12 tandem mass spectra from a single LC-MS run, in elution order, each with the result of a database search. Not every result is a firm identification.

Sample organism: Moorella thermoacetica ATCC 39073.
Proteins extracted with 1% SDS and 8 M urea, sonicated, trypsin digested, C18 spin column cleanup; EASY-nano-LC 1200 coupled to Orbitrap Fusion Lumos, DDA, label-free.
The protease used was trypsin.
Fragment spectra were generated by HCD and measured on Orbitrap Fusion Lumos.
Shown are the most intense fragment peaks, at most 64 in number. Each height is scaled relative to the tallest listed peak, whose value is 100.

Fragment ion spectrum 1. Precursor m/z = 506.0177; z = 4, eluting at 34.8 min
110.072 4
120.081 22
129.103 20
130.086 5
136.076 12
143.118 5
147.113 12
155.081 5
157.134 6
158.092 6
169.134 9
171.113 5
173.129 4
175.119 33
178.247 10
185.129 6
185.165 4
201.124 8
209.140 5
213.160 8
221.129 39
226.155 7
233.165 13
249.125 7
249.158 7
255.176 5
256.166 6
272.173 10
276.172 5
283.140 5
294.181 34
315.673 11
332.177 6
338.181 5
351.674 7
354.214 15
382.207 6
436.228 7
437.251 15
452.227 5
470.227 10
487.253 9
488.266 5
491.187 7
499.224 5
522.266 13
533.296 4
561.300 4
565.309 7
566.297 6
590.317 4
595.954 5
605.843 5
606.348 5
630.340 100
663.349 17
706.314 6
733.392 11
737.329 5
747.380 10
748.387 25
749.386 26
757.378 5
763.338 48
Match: TPKPISSLKEEM[Oxidation]PEVYR selected as M+1 (90%)
Calculated monoisotopic mass: 2019.0347 Da
Fragment ions: 136.08 Y immonium; 158.09 y1-NH3; 171.11 a2; 175.12 y1; 332.18 y5++; 338.18 y2; 437.25 y3; 566.30 y4; 605.84 b11++; 606.35 b11++ isotope; 663.35 y5

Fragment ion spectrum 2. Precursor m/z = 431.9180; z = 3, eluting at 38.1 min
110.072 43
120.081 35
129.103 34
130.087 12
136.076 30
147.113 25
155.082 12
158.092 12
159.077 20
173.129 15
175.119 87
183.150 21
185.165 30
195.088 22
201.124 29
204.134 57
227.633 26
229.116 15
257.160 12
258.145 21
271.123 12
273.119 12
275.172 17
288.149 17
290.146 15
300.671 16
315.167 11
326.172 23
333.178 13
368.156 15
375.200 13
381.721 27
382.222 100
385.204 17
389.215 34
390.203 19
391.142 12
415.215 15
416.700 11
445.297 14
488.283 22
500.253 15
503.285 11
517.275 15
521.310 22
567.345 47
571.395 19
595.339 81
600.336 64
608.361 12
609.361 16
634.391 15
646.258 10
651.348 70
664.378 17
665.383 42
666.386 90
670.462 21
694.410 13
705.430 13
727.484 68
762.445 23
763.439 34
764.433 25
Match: MRPPIVPLDQK (99%)
Calculated monoisotopic mass: 1292.7275 Da
Species: Moorella thermoacetica
Peptide ends: one end was not made by the enzyme
Fragment ions: 129.10 y1-H2O; 130.09 y1-NH3; 147.11 y1; 257.16 y2-H2O; 258.15 y2-NH3; 271.12 b2-NH3; 275.17 y2; 288.15 b2; 300.67 y5++; 385.20 b3; 390.20 y3; 503.29 y4; 567.35 a5; 595.34 b5; 600.34 y5; 694.41 b6

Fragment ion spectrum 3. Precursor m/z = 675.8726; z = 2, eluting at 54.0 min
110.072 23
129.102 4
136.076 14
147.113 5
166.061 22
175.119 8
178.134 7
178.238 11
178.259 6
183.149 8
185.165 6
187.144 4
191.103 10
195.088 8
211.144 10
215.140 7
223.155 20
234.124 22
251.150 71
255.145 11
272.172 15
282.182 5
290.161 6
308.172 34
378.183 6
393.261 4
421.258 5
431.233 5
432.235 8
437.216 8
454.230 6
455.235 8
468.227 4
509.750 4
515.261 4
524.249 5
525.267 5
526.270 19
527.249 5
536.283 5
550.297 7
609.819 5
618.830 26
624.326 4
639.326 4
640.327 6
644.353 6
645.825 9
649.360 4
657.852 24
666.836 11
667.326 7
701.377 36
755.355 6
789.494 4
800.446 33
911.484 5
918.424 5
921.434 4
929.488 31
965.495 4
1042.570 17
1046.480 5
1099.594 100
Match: LHGLEVGGAMIPR selected as M+1 (99%)
Calculated monoisotopic mass: 1348.7285 Da
Fragment ions: 110.07 H immonium; 175.12 y1; 183.15 internal-IP-CO; 195.09 internal-HG; 211.14 internal-IP; 223.16 a2; 251.15 b2; 255.15 y2-NH3; 272.17 y2; 290.16 b3-H2O; 308.17 b3; 393.26 a4; 421.26 b4; 437.22 internal-HGLE; 550.30 b5; 609.82 y12-H2O++; 618.83 y12++; 644.35 y6; 701.38 y7; 800.45 y8; 911.48 y9-H2O; 929.49 y9; 965.50 b10; 1042.57 y10; 1099.59 y11

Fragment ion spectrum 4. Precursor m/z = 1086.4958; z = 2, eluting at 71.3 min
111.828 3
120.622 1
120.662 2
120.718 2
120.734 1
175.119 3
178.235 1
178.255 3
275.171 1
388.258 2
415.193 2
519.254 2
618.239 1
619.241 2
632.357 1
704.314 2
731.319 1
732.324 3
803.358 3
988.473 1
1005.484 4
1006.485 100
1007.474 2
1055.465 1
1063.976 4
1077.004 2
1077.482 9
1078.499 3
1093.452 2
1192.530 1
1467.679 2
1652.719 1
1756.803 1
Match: REEGMTPYEVMLSESQER selected as M+1 (90%)
Calculated monoisotopic mass: 2169.9671 Da
Fragment ions: 175.12 y1; 415.19 b3; 519.25 y4; 704.31 b6; 1077.00 precursor-H2O++; 1077.48 precursor-NH3++; 1078.50 y9; 1093.45 b9; 1192.53 b10; 1467.68 y12; 1652.72 b14; 1756.80 y15

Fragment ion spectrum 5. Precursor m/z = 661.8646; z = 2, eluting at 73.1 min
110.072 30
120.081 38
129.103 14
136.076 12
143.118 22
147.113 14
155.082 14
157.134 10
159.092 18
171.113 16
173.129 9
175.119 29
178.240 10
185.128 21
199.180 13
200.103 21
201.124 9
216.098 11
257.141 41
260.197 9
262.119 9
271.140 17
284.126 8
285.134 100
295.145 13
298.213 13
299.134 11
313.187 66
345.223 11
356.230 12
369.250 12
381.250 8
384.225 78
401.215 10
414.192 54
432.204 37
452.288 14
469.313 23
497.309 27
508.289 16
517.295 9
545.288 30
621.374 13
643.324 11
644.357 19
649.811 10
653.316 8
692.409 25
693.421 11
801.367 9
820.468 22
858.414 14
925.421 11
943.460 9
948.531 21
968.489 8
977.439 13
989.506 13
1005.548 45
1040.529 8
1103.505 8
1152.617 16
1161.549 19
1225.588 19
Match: VAFGGAQALYGIR (99%)
Calculated monoisotopic mass: 1321.7143 Da
Fragment ions: 120.08 F immonium; 136.08 Y immonium; 143.12 a2; 171.11 b2; 175.12 y1; 262.12 internal-FGG; 271.14 internal-AQA; 313.19 internal-QAL; 345.22 y3; 384.23 internal-AQAL; 508.29 y4; 621.37 y5; 692.41 y6; 820.47 y7; 948.53 y9; 1005.55 y10; 1152.62 y11

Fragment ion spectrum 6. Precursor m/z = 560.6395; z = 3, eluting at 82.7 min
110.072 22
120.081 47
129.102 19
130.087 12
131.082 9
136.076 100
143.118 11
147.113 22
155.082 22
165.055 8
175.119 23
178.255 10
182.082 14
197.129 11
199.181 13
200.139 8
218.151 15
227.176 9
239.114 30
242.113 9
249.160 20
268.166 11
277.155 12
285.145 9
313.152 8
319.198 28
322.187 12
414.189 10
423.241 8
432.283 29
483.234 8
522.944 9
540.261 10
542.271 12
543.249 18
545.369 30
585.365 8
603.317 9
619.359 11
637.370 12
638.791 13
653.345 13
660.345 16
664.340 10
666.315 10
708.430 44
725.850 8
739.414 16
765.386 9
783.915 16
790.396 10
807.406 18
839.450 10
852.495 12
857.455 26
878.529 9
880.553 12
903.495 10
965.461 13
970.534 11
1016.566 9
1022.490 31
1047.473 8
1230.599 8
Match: IGGVEHAILHLMYAR (95%)
Calculated monoisotopic mass: 1678.8977 Da
Peptide ends: one end was not made by the enzyme
Fragment ions: 110.07 H immonium; 136.08 Y immonium; 143.12 a2; 175.12 y1; 200.14 a3; 322.19 internal-HAI; 522.94 y14+++; 540.26 y4; 653.35 y5; 664.34 b7; 783.92 y14++; 790.40 y6; 903.50 y7; 1016.57 y8

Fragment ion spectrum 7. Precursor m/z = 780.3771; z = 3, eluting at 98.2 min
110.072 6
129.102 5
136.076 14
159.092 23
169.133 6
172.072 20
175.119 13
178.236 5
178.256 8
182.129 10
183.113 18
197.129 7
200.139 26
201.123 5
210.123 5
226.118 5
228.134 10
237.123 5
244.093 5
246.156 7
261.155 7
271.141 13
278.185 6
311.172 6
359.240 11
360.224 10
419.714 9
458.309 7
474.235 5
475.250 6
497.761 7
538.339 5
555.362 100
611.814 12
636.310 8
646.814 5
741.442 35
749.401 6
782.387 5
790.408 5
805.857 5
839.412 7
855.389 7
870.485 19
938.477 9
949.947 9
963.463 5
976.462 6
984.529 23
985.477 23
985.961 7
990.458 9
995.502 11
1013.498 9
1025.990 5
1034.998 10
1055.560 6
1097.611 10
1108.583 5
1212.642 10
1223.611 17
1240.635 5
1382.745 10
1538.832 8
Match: GNVVAGTVVQITDNEVMVDVGGK plus a calcium ion in place of two protons (+37.947 Da), site not determined (40%); something else (60%)
Fragment ions: 129.10 y1-H2O; 172.07 b2; 261.16 y3; 271.14 b3; 360.22 y4; 475.25 y5; 949.95 y18++; 976.46 y19-H2O++; 1025.99 y20-H2O++; 1035.00 y20++

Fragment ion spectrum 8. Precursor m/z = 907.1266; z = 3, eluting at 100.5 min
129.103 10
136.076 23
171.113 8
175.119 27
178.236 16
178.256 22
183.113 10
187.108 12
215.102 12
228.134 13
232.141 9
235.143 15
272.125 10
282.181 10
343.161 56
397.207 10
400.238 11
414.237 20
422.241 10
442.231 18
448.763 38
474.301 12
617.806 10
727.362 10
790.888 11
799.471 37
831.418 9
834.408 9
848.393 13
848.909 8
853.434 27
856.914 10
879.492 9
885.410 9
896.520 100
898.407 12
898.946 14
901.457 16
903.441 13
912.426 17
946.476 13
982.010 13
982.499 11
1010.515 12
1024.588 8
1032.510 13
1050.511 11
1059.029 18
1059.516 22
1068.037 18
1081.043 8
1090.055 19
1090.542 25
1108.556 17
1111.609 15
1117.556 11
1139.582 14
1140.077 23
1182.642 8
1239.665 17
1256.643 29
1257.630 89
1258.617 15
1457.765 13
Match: no reliable match

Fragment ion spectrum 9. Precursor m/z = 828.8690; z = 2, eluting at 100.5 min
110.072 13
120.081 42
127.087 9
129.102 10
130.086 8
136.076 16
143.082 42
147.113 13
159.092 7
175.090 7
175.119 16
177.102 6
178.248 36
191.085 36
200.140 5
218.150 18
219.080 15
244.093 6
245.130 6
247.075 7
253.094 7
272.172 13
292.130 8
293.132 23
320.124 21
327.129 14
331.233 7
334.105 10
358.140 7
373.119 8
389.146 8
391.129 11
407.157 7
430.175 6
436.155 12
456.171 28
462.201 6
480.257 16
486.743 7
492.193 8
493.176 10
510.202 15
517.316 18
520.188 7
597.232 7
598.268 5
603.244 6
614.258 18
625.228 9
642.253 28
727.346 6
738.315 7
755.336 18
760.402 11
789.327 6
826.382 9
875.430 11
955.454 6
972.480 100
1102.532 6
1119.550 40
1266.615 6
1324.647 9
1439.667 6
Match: SMDGFFPDNEWIAK (99%)
Calculated monoisotopic mass: 1655.7290 Da
Species: Moorella thermoacetica
Peptide ends: one end was not made by the enzyme
Fragment ions: 120.08 F immonium; 129.10 y1-H2O; 130.09 y1-NH3; 147.11 y1; 159.09 W immonium; 191.09 a2; 200.14 y2-H2O; 218.15 y2; 219.08 b2; 244.09 internal-NE; 245.13 internal-FP; 247.08 internal-MD; 320.12 internal-DGF; 327.13 internal-PDN; 331.23 y3; 334.11 b3; 373.12 b4-H2O; 391.13 b4; 430.18 internal-NEW; 456.17 internal-PDNE; 486.74 y8++; 517.32 y4; 520.19 b5-H2O; 642.25 internal-PDNEW; 755.34 internal-PDNEWI; 760.40 y6; 875.43 y7; 955.45 y8-NH3; 972.48 y8; 1102.53 y9-NH3; 1119.55 y9; 1266.62 y10

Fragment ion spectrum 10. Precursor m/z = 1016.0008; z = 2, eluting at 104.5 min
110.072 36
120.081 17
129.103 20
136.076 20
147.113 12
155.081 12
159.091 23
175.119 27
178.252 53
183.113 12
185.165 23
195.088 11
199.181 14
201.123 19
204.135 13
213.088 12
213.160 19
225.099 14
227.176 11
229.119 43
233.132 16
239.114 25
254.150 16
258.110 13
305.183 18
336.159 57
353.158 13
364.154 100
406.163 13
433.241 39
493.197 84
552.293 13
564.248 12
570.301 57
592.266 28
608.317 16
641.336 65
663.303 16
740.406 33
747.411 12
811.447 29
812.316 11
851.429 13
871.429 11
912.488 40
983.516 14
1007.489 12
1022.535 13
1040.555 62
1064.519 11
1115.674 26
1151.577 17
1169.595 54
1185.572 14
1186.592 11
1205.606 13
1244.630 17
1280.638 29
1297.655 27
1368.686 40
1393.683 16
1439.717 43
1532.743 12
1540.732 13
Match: C[Trioxidation]LVEVAAQEGATAVAHGATGK (85%); something else (15%)
Calculated monoisotopic mass: 2029.9739 Da
Fragment ions: 110.07 H immonium; 129.10 y1-H2O; 147.11 y1; 185.17 internal-LV-CO; 195.09 internal-HG; 201.12 internal-VE-CO; 204.14 y2; 213.16 internal-LV; 229.12 internal-VE; 258.11 internal-QE; 305.18 y3; 336.16 a3; 364.15 b3; 433.24 y5; 493.20 b4; 552.29 y6-H2O; 570.30 y6; 592.27 b5; 641.34 y7; 663.30 b6; 740.41 y8; 811.45 y9; 912.49 y10; 983.52 y11; 1007.49 precursor-NH3++; 1022.54 y12-H2O; 1040.56 y12; 1151.58 y13-H2O; 1169.60 y13; 1280.64 y14-NH3; 1297.66 y14; 1368.69 y15; 1439.72 y16

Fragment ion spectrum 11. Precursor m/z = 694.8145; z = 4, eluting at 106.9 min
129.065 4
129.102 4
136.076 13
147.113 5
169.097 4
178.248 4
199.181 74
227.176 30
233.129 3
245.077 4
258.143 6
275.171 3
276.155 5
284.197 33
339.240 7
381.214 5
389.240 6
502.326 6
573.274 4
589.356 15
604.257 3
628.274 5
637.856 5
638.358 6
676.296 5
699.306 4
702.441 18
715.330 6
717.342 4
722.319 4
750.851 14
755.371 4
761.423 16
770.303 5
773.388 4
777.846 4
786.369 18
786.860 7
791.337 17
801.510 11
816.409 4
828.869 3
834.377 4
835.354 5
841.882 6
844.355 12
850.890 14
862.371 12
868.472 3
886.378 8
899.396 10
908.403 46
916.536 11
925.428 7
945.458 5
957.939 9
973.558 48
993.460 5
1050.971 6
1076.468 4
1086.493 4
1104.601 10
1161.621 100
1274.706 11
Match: YPASWADAVDEAAATVTEEPEFIQK plus a calcium ion in place of two protons (+37.947 Da), site not determined (90%)
Species: Moorella thermoacetica
Fragment ions: 129.10 y1-H2O; 136.08 Y immonium; 147.11 y1; 233.13 a2; 258.14 y2-NH3; 275.17 y2; 381.21 y6++; 628.27 internal-PASWAD; 715.33 y12++; 750.85 y13++; 761.42 y6; 786.37 y14++; 791.34 b7; 834.38 a8; 841.88 y15-H2O++; 850.89 y15++; 862.37 b8; 899.40 y16-H2O++; 908.40 y16++; 957.94 y17++; 993.46 y18++; 1050.97 y19++; 1076.47 b10; 1086.49 y20++

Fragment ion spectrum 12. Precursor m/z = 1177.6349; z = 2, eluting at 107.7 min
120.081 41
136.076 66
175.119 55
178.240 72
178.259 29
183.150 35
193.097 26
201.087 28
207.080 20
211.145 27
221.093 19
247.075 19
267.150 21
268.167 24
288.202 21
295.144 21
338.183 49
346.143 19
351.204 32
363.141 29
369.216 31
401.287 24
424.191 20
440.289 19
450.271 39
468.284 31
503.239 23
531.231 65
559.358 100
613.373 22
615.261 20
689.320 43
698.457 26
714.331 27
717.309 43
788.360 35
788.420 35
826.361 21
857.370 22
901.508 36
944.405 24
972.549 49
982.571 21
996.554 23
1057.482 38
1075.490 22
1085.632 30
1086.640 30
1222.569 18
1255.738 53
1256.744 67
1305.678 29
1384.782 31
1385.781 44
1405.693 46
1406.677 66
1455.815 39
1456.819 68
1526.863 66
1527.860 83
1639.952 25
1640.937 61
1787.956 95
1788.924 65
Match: GVAEEEVIAAEGLLALGGDGTLLR selected as M+1 (99%)
Calculated monoisotopic mass: 2352.2537 Da
Fragment ions: 175.12 y1; 288.20 y2; 401.29 y3; 559.36 y5; 615.26 b6; 714.33 b7; 788.42 y8; 901.51 y9; 972.55 y10; 1085.63 y11; 1086.64 y11 isotope; 1255.74 y13; 1256.74 y13 isotope; 1384.78 y14; 1385.78 y14 isotope; 1455.82 y15; 1456.82 y15 isotope; 1526.86 y16; 1527.86 y16 isotope; 1639.95 y17